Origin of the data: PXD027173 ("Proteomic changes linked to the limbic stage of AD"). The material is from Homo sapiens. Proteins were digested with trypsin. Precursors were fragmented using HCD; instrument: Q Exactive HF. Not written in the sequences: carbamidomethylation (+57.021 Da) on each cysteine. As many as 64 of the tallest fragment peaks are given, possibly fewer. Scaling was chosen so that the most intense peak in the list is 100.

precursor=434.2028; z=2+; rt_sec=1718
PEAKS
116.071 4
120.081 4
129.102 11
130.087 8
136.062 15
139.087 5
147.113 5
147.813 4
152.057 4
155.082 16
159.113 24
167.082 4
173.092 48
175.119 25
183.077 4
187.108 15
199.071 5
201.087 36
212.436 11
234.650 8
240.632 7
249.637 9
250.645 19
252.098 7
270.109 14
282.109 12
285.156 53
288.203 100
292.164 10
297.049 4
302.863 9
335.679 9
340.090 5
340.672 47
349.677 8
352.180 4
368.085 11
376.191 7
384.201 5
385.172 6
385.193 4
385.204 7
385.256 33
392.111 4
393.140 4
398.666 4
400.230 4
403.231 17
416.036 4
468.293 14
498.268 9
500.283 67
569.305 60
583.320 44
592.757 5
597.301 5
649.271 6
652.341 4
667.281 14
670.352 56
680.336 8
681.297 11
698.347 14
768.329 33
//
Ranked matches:
  SVT(ph)PDLR | leaning
Explained peaks: a2+ (159.11); y1+ (175.12); b2+ (187.11); y4++ (250.65); y2+ (288.20); y5-H3PO4++ (292.16); y3+ (403.23); y4+ (500.28); y5-H3PO4+ (583.32); y5+ (681.30)